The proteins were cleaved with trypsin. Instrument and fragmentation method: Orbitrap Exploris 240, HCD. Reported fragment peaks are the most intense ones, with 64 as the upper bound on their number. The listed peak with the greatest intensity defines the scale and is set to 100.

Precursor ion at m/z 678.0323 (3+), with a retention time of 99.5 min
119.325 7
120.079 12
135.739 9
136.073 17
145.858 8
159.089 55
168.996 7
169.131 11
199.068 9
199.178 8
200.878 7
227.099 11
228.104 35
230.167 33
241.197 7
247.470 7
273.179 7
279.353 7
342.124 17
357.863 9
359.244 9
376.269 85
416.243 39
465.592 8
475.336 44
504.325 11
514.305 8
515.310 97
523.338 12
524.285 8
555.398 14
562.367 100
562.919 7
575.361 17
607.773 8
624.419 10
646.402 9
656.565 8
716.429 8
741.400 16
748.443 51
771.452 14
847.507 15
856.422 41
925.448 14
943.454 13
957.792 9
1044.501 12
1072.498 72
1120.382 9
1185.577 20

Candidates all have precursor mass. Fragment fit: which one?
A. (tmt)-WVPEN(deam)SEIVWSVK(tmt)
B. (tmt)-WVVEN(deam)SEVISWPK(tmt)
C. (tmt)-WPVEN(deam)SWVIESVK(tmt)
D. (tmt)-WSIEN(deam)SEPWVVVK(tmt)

The answer is A, (tmt)-WVPEN(deam)SEIVWSVK(tmt).

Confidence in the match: 0.99
Annotated peaks:
mz,ion
159.089,immonium W
227.099,int(PE)
230.167,cleaved tag
342.124,int(PEN(deam))
359.244,y1-NH3
376.269,y1
416.243,b1
475.336,y2
515.310,b2
562.367,y3
741.400,b4
748.443,y4
847.507,y5
856.422,b5
925.448,b6-H2O
943.454,b6
1044.501,a7
1072.498,b7
1185.577,b8